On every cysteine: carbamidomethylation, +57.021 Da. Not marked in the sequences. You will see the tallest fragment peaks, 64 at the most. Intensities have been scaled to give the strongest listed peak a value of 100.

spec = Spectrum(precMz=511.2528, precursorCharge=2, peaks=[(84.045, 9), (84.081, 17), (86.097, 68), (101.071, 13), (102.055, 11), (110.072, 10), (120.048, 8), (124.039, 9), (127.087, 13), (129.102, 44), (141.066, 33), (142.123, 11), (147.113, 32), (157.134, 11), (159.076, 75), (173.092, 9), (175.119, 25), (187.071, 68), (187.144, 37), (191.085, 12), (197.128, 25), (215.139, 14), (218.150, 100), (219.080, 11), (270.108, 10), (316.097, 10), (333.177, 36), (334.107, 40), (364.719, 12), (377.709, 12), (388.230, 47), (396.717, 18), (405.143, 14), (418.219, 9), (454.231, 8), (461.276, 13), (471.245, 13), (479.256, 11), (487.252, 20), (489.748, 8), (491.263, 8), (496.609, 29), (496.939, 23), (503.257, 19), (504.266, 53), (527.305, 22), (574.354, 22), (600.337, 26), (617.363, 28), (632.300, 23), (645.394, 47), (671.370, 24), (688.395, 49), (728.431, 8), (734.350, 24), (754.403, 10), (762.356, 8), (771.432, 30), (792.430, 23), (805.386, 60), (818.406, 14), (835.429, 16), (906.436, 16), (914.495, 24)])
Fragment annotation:
147.113 y1
218.150 y2
333.177 y3
617.363 y5
688.395 y6
835.429 y7
418.219 y7++
187.071 b2
334.107 b3
405.143 b4
129.102 y1-H2O
487.252 y4-NH3
600.337 y5-NH3
671.370 y6-NH3
771.432 y7-CH4SO
818.406 y7-NH3
270.108 b3-CH4SO
316.097 b3-H2O
454.231 b5-CH4SO
159.076 a2
479.256 prec-CH4SO++
191.085 int. M[Oxidation]A-CO
219.080 int. M[Oxidation]A
84.045 imm. E-H2O
84.081 imm. K-NH3
86.097 imm. L/I
102.055 imm. E
Candidate: GEM[Oxidation]ALK[Carbamyl]DAK 0.85
Modified residues: oxidation on M3 and carbamylation on K6; Mass error: +0.0 ppm; Matched intensity: 51%; Backbone bonds with an ion: 6 of 8; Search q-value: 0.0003; Neutral mass: 1020.491 Da; Stretches of unproven order: G1-E2, L5-K6

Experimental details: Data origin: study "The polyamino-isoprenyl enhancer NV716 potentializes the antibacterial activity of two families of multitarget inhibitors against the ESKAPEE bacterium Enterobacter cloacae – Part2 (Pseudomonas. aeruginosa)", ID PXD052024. The specimen is from Pseudomonas aeruginosa BWHPSA046. Experimental condition: strain: PAO1; material: total cell lysate; extract: streptavidin enrichment of desthiobiotin-clicked proteins. Cleaved with trypsin. Which instrument? Q Exactive Plus. Fragment m/z values are singly charged equivalents where a charge could be assigned, and as recorded otherwise.